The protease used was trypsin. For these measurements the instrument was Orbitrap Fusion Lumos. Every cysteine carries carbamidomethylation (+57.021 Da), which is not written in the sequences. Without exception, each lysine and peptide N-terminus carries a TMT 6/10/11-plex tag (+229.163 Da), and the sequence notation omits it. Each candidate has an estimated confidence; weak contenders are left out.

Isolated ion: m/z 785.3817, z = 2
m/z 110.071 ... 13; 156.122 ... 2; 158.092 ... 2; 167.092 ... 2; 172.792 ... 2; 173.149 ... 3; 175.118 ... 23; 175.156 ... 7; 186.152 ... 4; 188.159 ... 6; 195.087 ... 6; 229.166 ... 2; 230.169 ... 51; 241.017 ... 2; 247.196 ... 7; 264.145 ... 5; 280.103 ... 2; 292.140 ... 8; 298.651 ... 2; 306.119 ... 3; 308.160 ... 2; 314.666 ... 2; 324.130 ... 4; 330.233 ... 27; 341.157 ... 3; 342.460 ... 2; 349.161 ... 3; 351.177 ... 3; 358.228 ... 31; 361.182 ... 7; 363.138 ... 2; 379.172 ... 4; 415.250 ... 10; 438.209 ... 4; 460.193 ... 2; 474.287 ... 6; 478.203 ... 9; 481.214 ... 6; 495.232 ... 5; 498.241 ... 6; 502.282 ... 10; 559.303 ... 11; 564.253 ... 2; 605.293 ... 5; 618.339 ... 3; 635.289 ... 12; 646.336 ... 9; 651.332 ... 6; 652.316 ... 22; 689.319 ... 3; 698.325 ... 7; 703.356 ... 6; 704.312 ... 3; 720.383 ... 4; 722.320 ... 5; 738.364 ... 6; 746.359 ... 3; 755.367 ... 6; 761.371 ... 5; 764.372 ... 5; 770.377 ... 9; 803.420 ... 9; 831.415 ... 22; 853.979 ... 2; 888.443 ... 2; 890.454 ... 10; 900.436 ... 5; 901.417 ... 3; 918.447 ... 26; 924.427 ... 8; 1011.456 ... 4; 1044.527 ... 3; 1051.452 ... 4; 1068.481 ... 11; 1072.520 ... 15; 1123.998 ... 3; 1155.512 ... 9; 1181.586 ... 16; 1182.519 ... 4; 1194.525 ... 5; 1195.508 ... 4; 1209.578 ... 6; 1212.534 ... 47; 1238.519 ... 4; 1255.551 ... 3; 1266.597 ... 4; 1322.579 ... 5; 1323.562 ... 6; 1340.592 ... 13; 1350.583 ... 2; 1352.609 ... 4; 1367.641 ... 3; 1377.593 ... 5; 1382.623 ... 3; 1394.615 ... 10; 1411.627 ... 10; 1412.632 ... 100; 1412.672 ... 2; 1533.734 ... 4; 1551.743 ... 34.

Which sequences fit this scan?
{"QGSGSGQSPGHGQ[Deamidated]R": 0.99}

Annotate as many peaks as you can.
110.071: immonium H
158.092: y1-NH3
167.092: int(GH-CO)
175.118: y1
195.087: int(GH)
230.169: tag ion
292.140: int(PGH)
324.130: int(HGQ[Deamidated])
330.233: a1
349.161: int(PGHG)
358.228: b1
361.182: y3
379.172: int(SPGH)
415.250: b2
474.287: a3
478.203: int(PGHGQ[Deamidated])
481.214: y4-NH3
498.241: y4
502.282: b3
559.303: b4
605.293: b11++
618.339: a5
635.289: y6-NH3
646.336: b5
652.316: y6
689.319: b13-H2O++
698.325: b13++
703.356: b6
722.320: y7-NH3
803.420: a7
831.415: b7
890.454: a8
900.436: b8-H2O
901.417: b8-NH3
918.447: b8
924.427: y9
1011.456: y10
1044.527: a10
1051.452: y11-NH3
1068.481: y11
1072.520: b10
1155.512: y12
1181.586: a11
1194.525: y13-H2O
1195.508: y13-NH3
1209.578: b11
1212.534: y13
1266.597: b12